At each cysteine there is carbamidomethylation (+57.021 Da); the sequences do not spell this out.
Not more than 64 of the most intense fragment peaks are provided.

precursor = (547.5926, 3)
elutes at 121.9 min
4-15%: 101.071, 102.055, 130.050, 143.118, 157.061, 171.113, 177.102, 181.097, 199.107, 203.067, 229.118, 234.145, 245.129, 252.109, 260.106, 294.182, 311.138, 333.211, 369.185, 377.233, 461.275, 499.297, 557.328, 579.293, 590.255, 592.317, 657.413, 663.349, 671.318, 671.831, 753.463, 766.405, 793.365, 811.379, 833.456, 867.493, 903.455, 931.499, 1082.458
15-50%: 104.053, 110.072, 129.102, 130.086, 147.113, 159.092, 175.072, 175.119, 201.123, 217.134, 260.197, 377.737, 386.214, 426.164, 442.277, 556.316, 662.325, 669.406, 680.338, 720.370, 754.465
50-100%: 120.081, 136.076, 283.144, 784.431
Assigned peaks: 147.113 y1; 260.197 y2; 766.405 y6; 903.455 y7; 671.318 y10^2; 203.067 b2; 129.102 y1-18; 130.086 y1-17; 662.325 y10-18^2; 175.072 a2; 101.071 imm Q; 110.072 imm H; 120.081 imm F; 136.076 imm Y
ID: DSPFYQHYDLDLK - very strong, 99%
Chemical formula: C76H105N17O24
Calculated monoisotopic mass: 1639.7518 Da
Share of listed intensity explained: 34%
Cleavages seen: 6 of 12
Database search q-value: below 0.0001
Protein match: Ribosomal protein S6 kinase alpha-5 (RPS6KA5, O75582)
Protein positions: 416-428
Stretches of unproven order: D1-S2, F4-Q6, Y8-D11
Likely co-fragmented peptide: YFDLGLPNR/2 at m/z 547.79, with 175.119 y1; 311.138 b2; 386.214 y3; 426.164 b3; 499.297 y4; 556.316 y5; 669.406 y6; 784.431 y7; 931.499 y8

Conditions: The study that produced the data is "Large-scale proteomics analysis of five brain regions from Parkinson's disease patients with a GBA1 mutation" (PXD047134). The sample originates from Homo sapiens. Recorded for this sample: material: brain tissue; clinical group: idiopathic Parkinson's disease. Peptides were produced with trypsin as the protease. Acquisition details: instrument Q Exactive HF, fragmentation HCD.